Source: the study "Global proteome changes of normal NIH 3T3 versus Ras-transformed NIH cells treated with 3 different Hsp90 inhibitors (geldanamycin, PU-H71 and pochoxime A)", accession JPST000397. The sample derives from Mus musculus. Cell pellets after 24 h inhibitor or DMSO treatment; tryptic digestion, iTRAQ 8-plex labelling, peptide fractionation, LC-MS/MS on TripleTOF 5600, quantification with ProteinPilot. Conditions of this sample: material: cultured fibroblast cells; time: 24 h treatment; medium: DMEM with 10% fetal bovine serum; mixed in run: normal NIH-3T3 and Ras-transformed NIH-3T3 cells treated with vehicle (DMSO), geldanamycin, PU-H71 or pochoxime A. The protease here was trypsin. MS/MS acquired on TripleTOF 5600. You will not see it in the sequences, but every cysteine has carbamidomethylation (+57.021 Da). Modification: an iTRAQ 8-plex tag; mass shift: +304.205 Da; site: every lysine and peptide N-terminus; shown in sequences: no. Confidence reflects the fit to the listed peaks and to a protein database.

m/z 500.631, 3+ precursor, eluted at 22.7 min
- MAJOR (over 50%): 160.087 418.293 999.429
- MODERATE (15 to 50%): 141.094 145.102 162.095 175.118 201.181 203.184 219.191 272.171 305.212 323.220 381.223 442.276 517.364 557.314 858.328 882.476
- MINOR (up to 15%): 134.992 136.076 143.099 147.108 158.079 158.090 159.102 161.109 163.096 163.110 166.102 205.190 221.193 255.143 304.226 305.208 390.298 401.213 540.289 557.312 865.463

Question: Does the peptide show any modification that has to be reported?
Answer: None.

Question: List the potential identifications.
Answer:
1. IVTPLDERPR | secure

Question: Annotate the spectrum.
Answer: 158.090 = y1-NH3, 175.118 = y1, 255.143 = y2-NH3, 272.171 = y2, 305.212 = cleaved tag, 390.298 = a1, 418.293 = b1, 517.364 = b2, 540.289 = y4-NH3, 557.314 = y4, 882.476 = y7

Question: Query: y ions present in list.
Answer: y1, y2, y4 and y7.

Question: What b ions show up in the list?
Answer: b1 and b2.